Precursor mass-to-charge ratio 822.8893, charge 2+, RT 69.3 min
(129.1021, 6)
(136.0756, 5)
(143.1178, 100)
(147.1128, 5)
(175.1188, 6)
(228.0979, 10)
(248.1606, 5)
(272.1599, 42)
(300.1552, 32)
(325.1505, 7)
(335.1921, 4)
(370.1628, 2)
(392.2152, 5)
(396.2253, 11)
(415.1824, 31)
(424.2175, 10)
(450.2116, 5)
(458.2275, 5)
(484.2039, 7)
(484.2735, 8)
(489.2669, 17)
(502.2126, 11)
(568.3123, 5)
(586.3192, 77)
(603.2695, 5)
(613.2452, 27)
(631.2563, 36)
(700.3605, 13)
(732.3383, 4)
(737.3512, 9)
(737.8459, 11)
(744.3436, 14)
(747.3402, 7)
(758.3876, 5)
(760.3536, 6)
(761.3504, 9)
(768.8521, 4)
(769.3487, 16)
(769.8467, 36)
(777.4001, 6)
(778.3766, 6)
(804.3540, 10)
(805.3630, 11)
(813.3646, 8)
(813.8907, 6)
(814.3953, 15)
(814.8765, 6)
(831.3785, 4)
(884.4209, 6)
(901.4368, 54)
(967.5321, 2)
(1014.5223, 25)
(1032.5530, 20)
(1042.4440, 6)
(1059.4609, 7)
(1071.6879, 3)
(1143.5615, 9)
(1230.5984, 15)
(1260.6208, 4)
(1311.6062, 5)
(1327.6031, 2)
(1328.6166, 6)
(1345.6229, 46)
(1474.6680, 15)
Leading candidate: [Carbamidomethyl]-IEDSEISNNPPGSTK
P(correct): 0.75
Peak labels: 143.1178 a1, 586.3192 y6, 901.4368 y9, 1345.6229 y13, 272.1599 a2, 631.2563 b5, 300.1552 b2, 415.1824 b3, 613.2452 b5-H2O, 1014.5223 y10, 489.2669 y5, 1474.6680 y14, 1230.5984 y12, 744.3436 b6, 700.3605 y7, 502.2126 b4, 1143.5615 y11, 813.3646 b7-H2O, 1059.4609 b9, 484.2039 b4-H2O, 813.8907 parent-H2O^2, 129.1021 y1-H2O, 568.3123 y6-H2O, 248.1606 y2, 147.1128 y1, 392.2152 y4, 335.1921 y3, 831.3785 b7, 1327.6031 y13-H2O

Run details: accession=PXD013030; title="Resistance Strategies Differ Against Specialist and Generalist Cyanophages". Sample conditions: organism: Synechococcus; treatment: uninfected. Protein cleavage by trypsin. Acquisition: HCD on Q Exactive.